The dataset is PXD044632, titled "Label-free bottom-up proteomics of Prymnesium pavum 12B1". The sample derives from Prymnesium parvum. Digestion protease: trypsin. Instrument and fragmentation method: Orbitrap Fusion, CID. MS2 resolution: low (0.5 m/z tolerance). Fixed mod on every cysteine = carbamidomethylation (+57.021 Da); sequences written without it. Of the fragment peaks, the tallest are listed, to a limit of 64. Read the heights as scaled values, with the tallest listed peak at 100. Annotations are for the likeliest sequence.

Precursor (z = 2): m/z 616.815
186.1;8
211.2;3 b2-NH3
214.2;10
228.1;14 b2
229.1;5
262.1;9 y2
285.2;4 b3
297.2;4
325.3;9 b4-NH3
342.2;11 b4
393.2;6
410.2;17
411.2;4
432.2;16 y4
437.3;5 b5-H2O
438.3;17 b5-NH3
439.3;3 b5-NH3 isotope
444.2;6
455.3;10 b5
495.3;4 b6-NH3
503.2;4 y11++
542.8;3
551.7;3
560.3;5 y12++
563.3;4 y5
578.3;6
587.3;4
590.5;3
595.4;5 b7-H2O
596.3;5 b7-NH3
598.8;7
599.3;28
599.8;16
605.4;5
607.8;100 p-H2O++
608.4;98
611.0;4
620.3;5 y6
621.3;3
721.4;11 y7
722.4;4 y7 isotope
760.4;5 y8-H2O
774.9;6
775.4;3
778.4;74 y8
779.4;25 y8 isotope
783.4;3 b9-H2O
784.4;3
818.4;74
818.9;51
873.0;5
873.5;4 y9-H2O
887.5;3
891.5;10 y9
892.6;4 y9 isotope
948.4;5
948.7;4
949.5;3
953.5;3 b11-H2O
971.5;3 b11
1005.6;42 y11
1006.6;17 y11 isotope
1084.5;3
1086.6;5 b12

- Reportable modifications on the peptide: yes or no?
  The answer is no.

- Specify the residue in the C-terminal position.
  K = lysine.

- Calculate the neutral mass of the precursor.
  The neutral mass is 1231.615 Da, from (m/z − 1.00728) × 2.

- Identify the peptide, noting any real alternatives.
    LNGGLGTGMGLDK (prob. 99%)

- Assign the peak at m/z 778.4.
  m/z 778.4 is assigned as y8, that is, the last 8 residues (GTGMGLDK), charge 1+.

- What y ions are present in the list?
  y2, y4, y5, y6, y7, y8, y9, y11 and y12.

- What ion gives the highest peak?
  m/z 607.8 is due to p-H2O++, that is, the whole peptide after loss of water.

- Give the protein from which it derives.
  UTP--glucose-1-phosphate uridylyltransferase (AB1Y20_007697, A0AB34IXM8), residues 94 to 106.